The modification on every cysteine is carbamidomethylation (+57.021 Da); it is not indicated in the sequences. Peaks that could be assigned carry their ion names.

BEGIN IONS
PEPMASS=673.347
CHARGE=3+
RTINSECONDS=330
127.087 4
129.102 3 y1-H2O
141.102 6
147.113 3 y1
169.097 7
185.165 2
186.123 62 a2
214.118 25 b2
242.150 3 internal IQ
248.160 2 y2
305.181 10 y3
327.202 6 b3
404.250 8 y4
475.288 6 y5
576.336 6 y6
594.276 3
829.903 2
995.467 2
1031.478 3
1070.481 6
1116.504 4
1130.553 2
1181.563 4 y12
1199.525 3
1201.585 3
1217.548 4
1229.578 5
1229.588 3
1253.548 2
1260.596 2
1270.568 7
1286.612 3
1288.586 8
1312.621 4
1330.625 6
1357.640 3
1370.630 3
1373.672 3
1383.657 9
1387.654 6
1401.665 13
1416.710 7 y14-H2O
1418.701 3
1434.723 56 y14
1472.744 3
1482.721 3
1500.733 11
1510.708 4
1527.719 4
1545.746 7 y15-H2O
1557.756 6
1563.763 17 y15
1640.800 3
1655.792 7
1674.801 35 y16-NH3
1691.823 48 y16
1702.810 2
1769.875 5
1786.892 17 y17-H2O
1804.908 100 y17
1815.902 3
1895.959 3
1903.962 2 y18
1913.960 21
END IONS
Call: NVIQEPRPCGGPHTAVGTK (confidence 99%)
Formula: C85H140N28O27S | Matched intensity: 67% | Neutral mass: 2017.019 Da

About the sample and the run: The study provides deep-scale proteomes of cell lines used in SARS-CoV-2 research (Calu-3, Caco-2, ACE2-transfected A549 and Vero E6) and follows proteome changes in Vero E6 cells on viral infection. It also builds spectral libraries for DIA and PRM assays of SARS-CoV-2 proteins. The enzyme used for digestion was trypsin. Data were collected on Orbitrap Fusion Lumos.